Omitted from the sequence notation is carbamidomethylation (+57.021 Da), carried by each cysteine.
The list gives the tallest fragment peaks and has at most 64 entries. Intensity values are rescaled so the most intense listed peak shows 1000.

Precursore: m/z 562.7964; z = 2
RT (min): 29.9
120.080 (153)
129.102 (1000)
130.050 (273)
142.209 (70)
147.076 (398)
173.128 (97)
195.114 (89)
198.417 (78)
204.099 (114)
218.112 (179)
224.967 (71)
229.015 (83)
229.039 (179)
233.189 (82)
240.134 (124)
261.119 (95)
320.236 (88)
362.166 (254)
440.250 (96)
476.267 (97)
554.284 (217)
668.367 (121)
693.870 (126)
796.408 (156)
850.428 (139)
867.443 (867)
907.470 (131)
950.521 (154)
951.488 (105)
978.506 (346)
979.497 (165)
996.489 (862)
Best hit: KEAQRFFAQ
Confidence: confident, 99%
Not ruled out: none
PTMs: none | Calculated monoisotopic mass: 1123.5774 Da | Error: +0.7 ppm | Explained intensity: 57% | Cleavages seen: 5 of 8 | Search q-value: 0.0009 | Taxon: Homo sapiens
Explained peaks:
120.080 (153) [F immonium]
129.102 (1000) [unknown]
130.050 (273) [y1-NH3+]
142.209 (70) [unknown]
147.076 (398) [y1+]
173.128 (97) [unknown]
195.114 (89) [unknown]
198.417 (78) [unknown]
204.099 (114) [unknown]
218.112 (179) [y2+]
224.967 (71) [unknown]
229.015 (83) [unknown]
229.039 (179) [unknown]
233.189 (82) [unknown]
240.134 (124) [b2-H2O+]
261.119 (95) [unknown]
320.236 (88) [unknown]
362.166 (254) [unknown]
440.250 (96) [unknown]
476.267 (97) [unknown]
554.284 (217) [prec-NH3++]
668.367 (121) [unknown]
693.870 (126) [unknown]
796.408 (156) [y6+]
850.428 (139) [y7-NH3+]
867.443 (867) [y7+]
907.470 (131) [b7+]
950.521 (154) [a8+]
951.488 (105) [unknown]
978.506 (346) [b8+]
979.497 (165) [unknown]
996.489 (862) [y8+]

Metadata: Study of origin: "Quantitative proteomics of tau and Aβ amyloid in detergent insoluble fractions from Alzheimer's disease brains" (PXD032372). This one is from Homo sapiens. The sample: material: frontal cortex; clinical group: Alzheimer's disease. Protease: Lys-N. Fragmentation by HCD; spectra measured on Orbitrap Eclipse.